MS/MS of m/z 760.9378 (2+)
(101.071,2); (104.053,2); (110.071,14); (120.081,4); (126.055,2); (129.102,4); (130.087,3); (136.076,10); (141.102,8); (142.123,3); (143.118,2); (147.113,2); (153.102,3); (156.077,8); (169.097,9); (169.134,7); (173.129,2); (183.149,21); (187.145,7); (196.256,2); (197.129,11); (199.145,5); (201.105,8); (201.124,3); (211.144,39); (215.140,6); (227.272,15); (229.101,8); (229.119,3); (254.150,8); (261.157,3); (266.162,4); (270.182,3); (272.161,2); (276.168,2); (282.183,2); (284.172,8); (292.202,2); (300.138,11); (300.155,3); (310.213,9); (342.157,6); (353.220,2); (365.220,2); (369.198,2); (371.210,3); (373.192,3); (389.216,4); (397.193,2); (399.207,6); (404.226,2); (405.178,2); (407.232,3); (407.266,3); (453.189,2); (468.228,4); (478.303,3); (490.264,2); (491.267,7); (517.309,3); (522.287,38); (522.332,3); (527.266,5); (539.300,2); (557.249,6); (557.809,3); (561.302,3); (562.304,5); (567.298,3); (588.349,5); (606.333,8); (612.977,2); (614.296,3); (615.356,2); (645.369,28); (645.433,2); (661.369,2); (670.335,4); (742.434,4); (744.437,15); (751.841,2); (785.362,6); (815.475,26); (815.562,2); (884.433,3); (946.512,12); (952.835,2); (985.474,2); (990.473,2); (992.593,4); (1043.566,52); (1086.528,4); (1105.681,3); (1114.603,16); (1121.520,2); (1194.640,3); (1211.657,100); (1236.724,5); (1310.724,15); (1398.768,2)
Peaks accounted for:
immonium Q: 101.071
immonium M: 104.053
int PA-CO: 141.102
int PA: 169.097
int PV-CO: 169.134
a2: 183.149
int PV: 197.129
int PM-CO: 201.105
b2: 211.144
int PM: 229.101
y2: 276.168
b3-H2O: 292.202
int APM: 300.138
b3: 310.213
int PVPA: 365.220
int PAPM: 397.193
int PMAV: 399.207
y3: 404.226
b4: 407.266
int PAPMA: 468.228
b5: 478.303
y4: 517.309
y10++: 522.287
int PMAVGA: 527.266
y11++: 557.809
int PAPMAV: 567.298
y5: 588.349
y12++: 606.333
y6: 645.369
y7: 744.437
y8: 815.475
y9: 946.512
y10: 1043.566
y11: 1114.603
y12-NH3: 1194.640
y12: 1211.657
y13: 1310.724
Assignment: LPVPAPMAVGAIQTR
ID confidence: 99%
Elemental formula: C68H117N19O18S | Share of listed intensity explained: 67% | Bonds covered: 12 of 14 | Measured neutral mass: 1519.861 Da

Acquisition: Enzyme: trypsin. Peptides were fragmented with HCD.